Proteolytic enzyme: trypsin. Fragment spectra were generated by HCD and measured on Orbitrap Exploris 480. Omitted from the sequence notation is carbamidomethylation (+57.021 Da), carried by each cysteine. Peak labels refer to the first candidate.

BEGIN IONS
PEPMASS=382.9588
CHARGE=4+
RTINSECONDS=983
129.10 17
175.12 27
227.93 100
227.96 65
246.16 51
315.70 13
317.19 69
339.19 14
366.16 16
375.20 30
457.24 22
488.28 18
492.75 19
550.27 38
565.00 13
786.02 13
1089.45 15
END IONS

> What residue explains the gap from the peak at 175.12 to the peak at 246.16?
Taking the difference yields 71.04, in agreement with alanine (A), residue mass 71.04.

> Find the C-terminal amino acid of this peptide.
Arginine [R].

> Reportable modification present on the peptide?
No, there is none to report.

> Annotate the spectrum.
| m/z | ion |
|---|---|
| 175.12 | y1 +R |
| 246.16 | y2 +A |
| 317.19 | y3 +A |
| 457.24 | b7²⁺ |
| 492.75 | b8²⁺ +A |
| 550.27 | b9²⁺ +D |

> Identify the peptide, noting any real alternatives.
LKREQEEADIAAR
ID confidence: very high

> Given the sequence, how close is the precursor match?
Calculated m/z: 382.9574; error: +3.6 ppm.

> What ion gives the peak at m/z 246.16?
The ion observed at m/z 246.16 is y2. It represents the last 2 residues (AR), charge 1+.